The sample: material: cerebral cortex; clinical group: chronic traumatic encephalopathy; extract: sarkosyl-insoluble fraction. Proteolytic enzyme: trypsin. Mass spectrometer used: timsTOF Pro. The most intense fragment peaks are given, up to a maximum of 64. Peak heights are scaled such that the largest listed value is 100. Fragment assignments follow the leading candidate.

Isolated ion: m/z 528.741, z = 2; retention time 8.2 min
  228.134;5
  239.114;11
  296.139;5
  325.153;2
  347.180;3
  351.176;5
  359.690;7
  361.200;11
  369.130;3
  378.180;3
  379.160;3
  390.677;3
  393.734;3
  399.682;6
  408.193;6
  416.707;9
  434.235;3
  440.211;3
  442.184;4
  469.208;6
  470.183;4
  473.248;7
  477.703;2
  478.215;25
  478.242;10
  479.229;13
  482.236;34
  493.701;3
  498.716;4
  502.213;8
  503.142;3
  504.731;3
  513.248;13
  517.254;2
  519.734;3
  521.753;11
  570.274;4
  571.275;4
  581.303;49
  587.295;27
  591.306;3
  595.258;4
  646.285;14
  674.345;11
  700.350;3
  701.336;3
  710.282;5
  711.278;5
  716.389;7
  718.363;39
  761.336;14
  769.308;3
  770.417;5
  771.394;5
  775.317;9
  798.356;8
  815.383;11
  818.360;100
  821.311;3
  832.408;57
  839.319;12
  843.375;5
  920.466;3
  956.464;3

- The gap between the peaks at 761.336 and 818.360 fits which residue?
  Observed 57.024, residue mass 57.021, matched to glycine (G).

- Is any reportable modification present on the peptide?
  Yes, modified as follows: propionamide on C4.

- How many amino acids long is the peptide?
  A total of 8 residues.

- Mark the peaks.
  818.360 (y6), 587.295 (y4), 478.215 (y7^2+), 761.336 (y5), 361.200 (y2), 239.114 (b2), 469.208 (y7-H2O^2+), 296.139 (b3), 442.184 (a4), 470.183 (b4), 570.274 (y4-NH3), 519.734 (precursor-H2O^2+)

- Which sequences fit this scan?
  THGC(pam)PEWR, confident, 99%

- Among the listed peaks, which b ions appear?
  b2, b3 and b4.

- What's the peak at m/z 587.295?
  Peak at m/z 587.295, assigned y4: the last 4 residues (PEWR), charge 1+.

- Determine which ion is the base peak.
  m/z 818.360 corresponds to y6, i.e. the last 6 residues (GCPEWR), charge 1+.

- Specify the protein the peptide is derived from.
  Rab11 family-interacting protein 5 (RAB11FIP5, Q9BXF6), residues 63 to 70.